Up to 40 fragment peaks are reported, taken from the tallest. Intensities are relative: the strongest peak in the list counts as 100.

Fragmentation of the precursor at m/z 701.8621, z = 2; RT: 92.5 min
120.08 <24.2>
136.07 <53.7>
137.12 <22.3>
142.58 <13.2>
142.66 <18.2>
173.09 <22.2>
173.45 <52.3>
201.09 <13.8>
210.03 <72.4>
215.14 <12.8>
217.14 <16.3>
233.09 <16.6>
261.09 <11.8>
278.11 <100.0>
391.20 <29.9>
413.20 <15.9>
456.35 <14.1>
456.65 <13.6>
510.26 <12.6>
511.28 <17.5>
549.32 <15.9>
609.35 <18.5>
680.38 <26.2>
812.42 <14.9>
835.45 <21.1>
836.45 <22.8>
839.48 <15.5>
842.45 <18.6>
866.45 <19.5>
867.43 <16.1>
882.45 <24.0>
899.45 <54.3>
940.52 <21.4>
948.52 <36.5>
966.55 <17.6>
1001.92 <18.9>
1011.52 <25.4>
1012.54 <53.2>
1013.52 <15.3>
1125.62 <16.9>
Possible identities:
1. YNILGTNTIM(+15.99)DK(+4.03) | 0.65
Precursor neutral mass: 1401.710 Da
What each peak is:
m/z 278.11: b2
m/z 899.45: y8
m/z 136.07: imm. Y
m/z 1012.54: y9
m/z 391.20: b3
m/z 836.45: y8-CH4SO isotope
m/z 835.45: y8-CH4SO
m/z 842.45: y7
m/z 1125.62: y10
m/z 413.20: y3
m/z 261.09: b2-NH3

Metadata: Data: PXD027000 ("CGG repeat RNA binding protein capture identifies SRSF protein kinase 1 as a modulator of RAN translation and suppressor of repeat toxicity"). This one is from Homo sapiens. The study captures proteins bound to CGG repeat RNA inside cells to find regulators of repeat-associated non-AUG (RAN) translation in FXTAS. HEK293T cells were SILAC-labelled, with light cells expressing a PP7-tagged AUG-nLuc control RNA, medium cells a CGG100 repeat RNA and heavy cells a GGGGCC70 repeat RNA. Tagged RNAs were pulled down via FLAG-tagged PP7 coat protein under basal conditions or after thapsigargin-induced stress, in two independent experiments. The sample: strain: HEK293T; material: cells; extract: FLAG pull-down of PP7-tagged RNA. The peptides come from proteins digested with trypsin. Peptides were fragmented with HCD and the spectra were recorded on Orbitrap Fusion.